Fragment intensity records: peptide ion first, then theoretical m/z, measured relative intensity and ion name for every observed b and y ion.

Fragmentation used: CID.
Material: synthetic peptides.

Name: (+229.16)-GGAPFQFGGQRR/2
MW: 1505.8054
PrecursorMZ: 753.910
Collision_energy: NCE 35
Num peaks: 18
287.192 5 b1
344.213 13 b2
415.250 36 b3
512.303 3 b4
546.789 8 y9²⁺
573.322 5 y5
582.307 3 y10²⁺
610.818 5 y11²⁺
659.371 18 b5
666.854 49 b11²⁺
720.390 5 y6
787.430 26 b6
934.498 15 b7
991.520 8 b8
1048.541 8 b9
1092.570 10 y9
1176.600 13 b10
1332.701 100 b11

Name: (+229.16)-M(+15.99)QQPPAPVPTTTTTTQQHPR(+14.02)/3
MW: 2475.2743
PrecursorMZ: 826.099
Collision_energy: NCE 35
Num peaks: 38
286.187 12 y2
377.206 2 b1
390.709 2 y6²⁺
423.246 10 y3
441.233 4 y7²⁺
491.757 2 y8²⁺
505.264 4 b2
542.281 2 y9²⁺
551.305 8 y4
592.805 6 y10²⁺
633.323 53 b3
643.328 3 y11²⁺
679.363 10 y5
691.855 78 y12²⁺
730.376 7 b4
741.389 3 y13²⁺
780.411 22 y6
789.915 42 y14²⁺
873.960 1 y16²⁺
881.459 19 y7
898.465 60 b6
922.487 33 y17²⁺
982.506 16 y8
986.516 1 y18²⁺
995.518 1 b7
1050.545 2 y19²⁺
1083.554 16 y9
1094.587 100 b8
1096.054 67 b18²⁺
1144.581 4 b19²⁺
1184.602 6 y10
1285.650 4 y11
1292.687 3 b10
1382.702 39 y12
1393.735 2 b11
1481.771 1 y13
1494.782 3 b12
1578.823 4 y14

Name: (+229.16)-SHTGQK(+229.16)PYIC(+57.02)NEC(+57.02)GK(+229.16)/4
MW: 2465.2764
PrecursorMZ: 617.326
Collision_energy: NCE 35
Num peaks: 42
227.634 1 b2²⁺
278.158 1 b3²⁺
297.168 10 y3²⁺
306.669 3 b4²⁺
361.689 2 y4²⁺
366.554 12 b6³⁺
370.698 3 b5²⁺
376.276 8 y1
398.905 1 b7³⁺
418.710 8 y5²⁺
433.297 59 y2
453.259 15 b8³⁺
454.261 11 b2
490.954 25 b9³⁺
498.726 7 y6²⁺
544.297 13 b10³⁺
549.327 64 b6²⁺
555.309 5 b3
576.306 11 y10³⁺
582.312 63 b11³⁺
593.328 46 y3
597.853 6 b7²⁺
625.326 65 b12³⁺
636.799 1 y8²⁺
637.999 1 y12³⁺
671.681 5 y13³⁺
678.669 2 b13³⁺
679.385 100 b8²⁺
685.326 15 y9²⁺
697.677 6 b14³⁺
722.370 15 y4
735.927 48 b9²⁺
740.389 4 b5
815.942 19 b10²⁺
836.413 18 y5
863.955 4 y10²⁺
872.964 15 b11²⁺
927.984 3 y11²⁺
937.485 22 b12²⁺
956.495 1 y12²⁺
996.444 4 y6
1007.019 2 y13²⁺

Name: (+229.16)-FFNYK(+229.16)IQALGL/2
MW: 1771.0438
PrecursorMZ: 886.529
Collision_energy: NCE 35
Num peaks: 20
373.245 4 y4
377.239 4 b1
501.303 2 y5
524.307 3 b2
579.839 8 b5²⁺
624.879 4 y9²⁺
636.381 16 b6²⁺
638.350 5 b3
698.414 12 y10²⁺
700.411 65 b7²⁺
735.929 74 b8²⁺
792.471 100 b9²⁺
801.413 9 b4
820.982 60 b10²⁺
971.645 2 y7
1134.708 6 y8
1158.671 5 b5
1248.751 3 y9
1271.755 3 b6
1395.820 8 y10

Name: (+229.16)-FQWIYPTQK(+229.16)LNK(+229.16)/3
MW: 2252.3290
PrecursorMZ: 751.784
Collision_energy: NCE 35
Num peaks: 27
376.276 10 y1
377.239 20 b1
480.834 8 y4²⁺
490.319 17 y2
505.297 28 b2
544.863 9 y5²⁺
595.387 5 y6²⁺
603.403 20 y3
643.913 100 y7²⁺
691.377 39 b3
725.445 77 y8²⁺
781.987 34 y9²⁺
804.461 49 b4
825.974 27 b9²⁺
875.027 39 y10²⁺
882.516 19 b10²⁺
939.056 39 y11²⁺
960.661 12 y4
967.524 44 b5
1064.577 1 b6
1088.719 3 y5
1165.624 2 b7
1189.767 4 y6
1286.820 23 y7
1293.683 6 b8
1449.883 7 y8
1562.967 2 y9

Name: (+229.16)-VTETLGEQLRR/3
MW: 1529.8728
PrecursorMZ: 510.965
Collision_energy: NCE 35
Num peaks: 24
175.119 21 y1
286.685 31 y4²⁺
329.239 7 b1
331.220 3 y2
351.206 3 y5²⁺
379.717 8 y6²⁺
430.286 6 b2
436.259 11 y7²⁺
444.304 4 y3
486.783 54 y8²⁺
551.304 4 y9²⁺
559.329 39 b3
572.363 7 y4
601.828 18 y10²⁺
660.377 38 b4
678.888 100 b10²⁺
701.405 6 y5
758.427 6 y6
773.461 14 b5
830.482 11 b6
959.525 10 b7
1087.583 3 b8
1200.667 2 b9
1202.649 1 y10

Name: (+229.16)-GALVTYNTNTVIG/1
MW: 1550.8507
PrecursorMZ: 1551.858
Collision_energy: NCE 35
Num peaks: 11
471.313 7 b3
570.381 19 b4
671.429 16 b5
834.492 17 b6
948.535 27 b7
1049.583 16 b8
1163.626 34 b9
1264.673 51 b10
1265.674 4 y12
1363.742 81 b11
1476.826 100 b12

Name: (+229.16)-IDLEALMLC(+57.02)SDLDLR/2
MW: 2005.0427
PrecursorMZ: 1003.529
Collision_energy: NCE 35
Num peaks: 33
288.203 27 y2
343.254 20 b1
403.230 3 y3
458.281 80 b2
496.247 7 y8²⁺
516.314 20 y4
561.768 10 y9²⁺
571.365 37 b3
618.310 3 y10²⁺
631.341 17 y5
653.828 3 y11²⁺
700.408 77 b4
718.373 23 y6
771.445 100 b5
774.892 3 y13²⁺
832.405 13 y14²⁺
878.404 40 y7
884.529 73 b6
991.488 20 y8
1015.570 47 b7
1122.528 60 y9
1128.654 50 b8
1235.612 30 y10
1288.684 20 b9
1306.649 50 y11
1375.716 7 b10
1435.692 23 y12
1490.743 50 b11
1548.776 63 y13
1603.827 7 b12
1663.803 37 y14
1718.854 97 b13
1831.938 10 b14

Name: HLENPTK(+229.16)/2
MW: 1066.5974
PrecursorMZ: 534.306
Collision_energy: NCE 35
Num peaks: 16
251.150 62 b2
296.148 4 b5²⁺
344.713 4 y4²⁺
346.672 1 b6²⁺
376.276 23 y1
380.193 19 b3
409.234 1 y5²⁺
465.777 14 y6²⁺
477.323 15 y2
494.236 44 b4
574.376 73 y3
591.289 2 b5
688.419 54 y4
692.336 6 b6
817.462 100 y5
930.546 8 y6

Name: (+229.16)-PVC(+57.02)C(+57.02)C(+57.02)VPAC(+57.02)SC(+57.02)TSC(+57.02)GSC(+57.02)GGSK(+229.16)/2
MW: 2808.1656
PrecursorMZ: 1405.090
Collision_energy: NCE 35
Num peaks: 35
426.291 4 b2
463.308 1 y2
520.329 3 y3
577.351 4 y4
586.322 4 b3
737.381 5 y5
738.808 1 y12²⁺
746.353 6 b4
824.413 4 y6
881.435 9 y7
902.868 2 y15²⁺
906.383 39 b5
952.402 1 y16²⁺
1005.452 63 b6
1032.417 1 y17²⁺
1041.465 11 y8
1102.505 3 b7
1128.498 17 y9
1173.542 13 b8
1192.448 1 y19²⁺
1229.545 11 y10
1241.982 2 y20²⁺
1333.572 11 b9
1389.576 6 y11
1420.604 4 b10
1476.608 14 y12
1580.635 5 b11
1636.639 13 y13
1681.683 5 b12
1707.676 4 y14
1768.715 5 b13
1804.728 100 y15
1903.797 7 y16
1928.745 4 b14
1985.767 2 b15

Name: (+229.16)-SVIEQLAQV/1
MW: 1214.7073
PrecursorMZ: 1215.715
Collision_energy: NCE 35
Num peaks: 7
416.271 7 b2
529.355 12 b3
658.397 27 b4
786.456 59 b5
899.520 85 y8
970.577 98 b7
1098.636 100 b8